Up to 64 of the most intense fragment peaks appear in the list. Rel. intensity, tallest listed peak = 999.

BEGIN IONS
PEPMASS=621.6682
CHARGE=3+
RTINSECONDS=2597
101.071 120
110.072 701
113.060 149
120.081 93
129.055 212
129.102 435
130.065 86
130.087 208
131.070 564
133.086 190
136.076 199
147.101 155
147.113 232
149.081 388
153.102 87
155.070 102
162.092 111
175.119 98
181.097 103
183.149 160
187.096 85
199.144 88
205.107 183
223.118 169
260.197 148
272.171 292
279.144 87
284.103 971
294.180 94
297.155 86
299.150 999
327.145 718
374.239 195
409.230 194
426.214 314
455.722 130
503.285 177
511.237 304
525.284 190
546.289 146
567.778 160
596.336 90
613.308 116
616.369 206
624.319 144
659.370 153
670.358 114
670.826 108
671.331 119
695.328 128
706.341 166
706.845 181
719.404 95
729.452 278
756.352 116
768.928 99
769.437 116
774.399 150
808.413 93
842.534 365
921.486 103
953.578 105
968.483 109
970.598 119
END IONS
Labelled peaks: 147.11 y_1; 260.20 y_2; 374.24 y_3; 503.29 y_4; 616.37 y_5; 729.45 y_6; 842.53 y_7; 970.60 y_8; 719.40 y_12²⁺; 768.93 y_13²⁺; 327.15 b_2; 426.21 b_3; 525.28 b_4; 756.35 b_6; 511.24 b_8²⁺; 567.78 b_9²⁺; 624.32 b_10²⁺; 129.10 y_1-H2O; 130.09 y_1-NH3; 953.58 y_8-NH3; 155.07 b_2-H2O²⁺; 162.09 a_1; 299.15 a_2; 199.14 VV internal; 101.07 immonium Q; 110.07 immonium H; 136.08 immonium Y
Rank 1: (+26.02)-YHVVAC(+57.02)HQLLLENLK
Confidence in the match: probable, 85%
Alternatives: n/a
Mods: an acetaldehyde adduct on the N-terminus and carbamidomethylation on C6
Calculated mass: 1861.9873 Da
Precursor error: -2.4 ppm
Bonds covered: 12 of 14
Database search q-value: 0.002
Taxon: Homo sapiens
Precursor neutral mass: 1861.983 Da

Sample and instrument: The sample originates from Homo sapiens. Sample conditions: material: cultured cells incubated with human plasma; treatment: human plasma and biotin (TurboID proximity labeling); extract: streptavidin pull-down of biotinylated proteins. The proteins were cleaved with trypsin. Fragmentation: HCD; instrument: Q Exactive.